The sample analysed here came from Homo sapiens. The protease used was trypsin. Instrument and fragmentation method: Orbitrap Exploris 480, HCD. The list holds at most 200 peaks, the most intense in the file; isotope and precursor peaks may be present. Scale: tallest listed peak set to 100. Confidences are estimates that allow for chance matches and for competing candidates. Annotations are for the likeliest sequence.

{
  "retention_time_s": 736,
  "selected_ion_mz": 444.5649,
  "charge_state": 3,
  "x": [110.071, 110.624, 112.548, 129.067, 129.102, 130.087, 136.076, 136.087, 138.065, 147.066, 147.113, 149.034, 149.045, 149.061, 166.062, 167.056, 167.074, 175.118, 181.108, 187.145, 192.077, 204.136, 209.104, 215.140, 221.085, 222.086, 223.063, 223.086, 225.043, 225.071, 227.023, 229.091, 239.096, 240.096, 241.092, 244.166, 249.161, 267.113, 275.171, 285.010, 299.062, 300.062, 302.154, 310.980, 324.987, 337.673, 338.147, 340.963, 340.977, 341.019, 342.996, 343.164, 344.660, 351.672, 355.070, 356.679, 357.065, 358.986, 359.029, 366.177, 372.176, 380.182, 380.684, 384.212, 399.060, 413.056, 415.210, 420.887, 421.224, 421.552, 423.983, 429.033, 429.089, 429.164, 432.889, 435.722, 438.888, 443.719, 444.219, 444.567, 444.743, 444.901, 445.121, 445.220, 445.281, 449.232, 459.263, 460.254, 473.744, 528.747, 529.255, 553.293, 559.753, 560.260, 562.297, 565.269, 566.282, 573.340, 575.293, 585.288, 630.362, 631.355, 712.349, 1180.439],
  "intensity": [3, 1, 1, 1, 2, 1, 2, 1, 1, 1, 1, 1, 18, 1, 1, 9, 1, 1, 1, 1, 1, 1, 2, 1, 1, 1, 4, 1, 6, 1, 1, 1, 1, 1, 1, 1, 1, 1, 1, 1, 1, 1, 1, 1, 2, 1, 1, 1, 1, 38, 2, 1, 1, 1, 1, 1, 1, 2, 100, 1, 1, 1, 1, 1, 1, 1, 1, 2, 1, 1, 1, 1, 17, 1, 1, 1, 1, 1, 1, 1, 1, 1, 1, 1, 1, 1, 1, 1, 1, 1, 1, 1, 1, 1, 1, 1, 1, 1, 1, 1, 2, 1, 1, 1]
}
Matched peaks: 147.113 (y1 +K), 204.136 (y2 +G), 275.171 (y3 +A), 460.254 (y5 +GQ), 573.340 (y6 +I), 630.362 (y7 +G), 384.212 (y8^2+ +H), 562.297 (y11^2+ +EIN), 420.887 (y12^3+ +H), 209.104 (b2 +AH), 338.147 (b3 +E), 565.269 (b5 +IN), 351.672 (b6^2+ +H), 380.182 (b7^2+ +G), 529.255 (b10^2+ +IGQ), 129.102 (y1-18), 130.087 (y1-17), 553.293 (y11-18^2+), 181.108 (a2), 438.888 (precursor-17^3+), 444.567 (precursor^3+), 110.071 (imm(H)), 380.684 (b7^2+ isotope), 421.224 (y12^3+ isotope), 444.901 (precursor^3+ isotope)
Best candidate: AHEINHGIGQAGK
Est. probability: 80%
Close rivals: anything else (confidence 20%)
Measured neutral mass: 1330.673 Da